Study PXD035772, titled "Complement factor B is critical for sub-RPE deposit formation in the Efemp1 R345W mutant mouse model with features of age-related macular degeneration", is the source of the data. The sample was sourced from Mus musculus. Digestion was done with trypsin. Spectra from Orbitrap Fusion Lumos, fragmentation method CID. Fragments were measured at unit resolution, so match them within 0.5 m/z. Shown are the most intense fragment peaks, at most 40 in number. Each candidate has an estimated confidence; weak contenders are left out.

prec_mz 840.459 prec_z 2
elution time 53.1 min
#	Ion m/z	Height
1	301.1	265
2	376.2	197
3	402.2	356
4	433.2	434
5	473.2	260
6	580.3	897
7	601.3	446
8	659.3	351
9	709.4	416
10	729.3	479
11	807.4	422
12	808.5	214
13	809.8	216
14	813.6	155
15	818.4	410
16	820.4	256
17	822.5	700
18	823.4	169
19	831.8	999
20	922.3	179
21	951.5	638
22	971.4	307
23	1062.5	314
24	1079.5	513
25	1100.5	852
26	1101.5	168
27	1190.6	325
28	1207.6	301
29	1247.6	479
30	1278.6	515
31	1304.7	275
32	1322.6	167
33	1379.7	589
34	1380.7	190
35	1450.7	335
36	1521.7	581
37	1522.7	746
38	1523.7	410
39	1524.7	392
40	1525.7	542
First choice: [+229.1629]-ATAQQNQEFGK[+229.1629] (prob. 99%)
Intensity explained: 60%
Bond coverage: 9 of 10
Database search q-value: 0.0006
From protein: 182 kDa tankyrase-1-binding protein (Tnks1bp1, P58871)
Organism: Mus musculus
What each peak is: 376.2 (y1), 433.2 (y2), 580.3 (y3), 709.4 (y4), 951.5 (y6), 1079.5 (y7), 1207.6 (y8), 1278.6 (y9), 1379.7 (y10), 301.1 (b1), 402.2 (b2), 473.2 (b3), 601.3 (b4), 729.3 (b5), 971.4 (b7), 1100.5 (b8), 1247.6 (b9), 1304.7 (b10), 820.4 (y5-NH3), 831.8 (p-H2O^2), 1101.5 (b8 M+1), 1380.7 (y10 M+1)